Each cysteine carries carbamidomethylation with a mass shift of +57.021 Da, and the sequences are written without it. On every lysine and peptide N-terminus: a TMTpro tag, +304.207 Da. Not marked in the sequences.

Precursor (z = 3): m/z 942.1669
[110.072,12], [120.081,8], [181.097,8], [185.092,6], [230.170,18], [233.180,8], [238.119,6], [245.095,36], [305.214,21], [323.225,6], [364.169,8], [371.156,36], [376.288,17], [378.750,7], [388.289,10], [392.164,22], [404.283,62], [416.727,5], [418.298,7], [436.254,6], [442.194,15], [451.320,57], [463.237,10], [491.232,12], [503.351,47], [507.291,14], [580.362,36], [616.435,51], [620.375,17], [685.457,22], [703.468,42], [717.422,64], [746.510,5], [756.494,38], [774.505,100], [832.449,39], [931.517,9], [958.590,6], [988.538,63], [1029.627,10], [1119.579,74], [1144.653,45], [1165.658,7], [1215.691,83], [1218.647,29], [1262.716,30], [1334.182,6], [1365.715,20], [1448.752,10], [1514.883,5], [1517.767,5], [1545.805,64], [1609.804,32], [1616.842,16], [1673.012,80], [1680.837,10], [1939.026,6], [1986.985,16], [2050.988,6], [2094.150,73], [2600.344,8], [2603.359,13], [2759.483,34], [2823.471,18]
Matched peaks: 110.072 = H immonium, 120.081 = F immonium, 185.092 = internal-PS, 245.095 = internal-PM[Oxidation], 305.214 = tag ion, 371.156 = internal-PSAD, 376.288 = a1, 392.164 = internal-PM[Oxidation]F, 404.283 = b1, 416.727 = y4++, 442.194 = internal-PSADA, 451.320 = y1, 491.232 = internal-PM[Oxidation]FV, 503.351 = b2, 580.362 = y2, 616.435 = b3, 685.457 = b4-H2O, 703.468 = b4, 717.422 = y3, 746.510 = a5, 756.494 = b5-H2O, 774.505 = b5, 832.449 = y4, 931.517 = y5, 958.590 = b7, 988.538 = y6, 1029.627 = b8, 1119.579 = y7, 1144.653 = b9, 1215.691 = b10, 1218.647 = y8, 1365.715 = y9, 1448.752 = y10-CH4SO, 1545.805 = y11-CH4SO, 1609.804 = y11, 1616.842 = y12-CH4SO, 1680.837 = y12, 1986.985 = y16-CH4SO, 2050.988 = y16
Peptide call: VVISAPSADAPM[Oxidation]FVMGVN[Deamidated]HEK (confidence 70%) or VVISAPSADAP[Oxidation]MFVMGVN[Deamidated]HEK (confidence 30%)
Same sequence; the site is what is uncertain.
From protein: Glyceraldehyde-3-phosphate dehydrogenase (GAPDH, A0A9F2QX93)
Protein's organism: Python bivittatus
Observed mass: 2823.479 Da

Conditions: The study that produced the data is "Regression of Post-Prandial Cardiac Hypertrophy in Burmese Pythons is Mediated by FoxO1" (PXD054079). The material is from Python bivittatus. Sample details: material: heart ventricle tissue; mixed: pooled feeding timepoints (TMT multiplex). Protein digestion was performed with trypsin. MS used: Q Exactive HF-X. Fragments with a clear isotope pattern were recalculated as singly charged ions.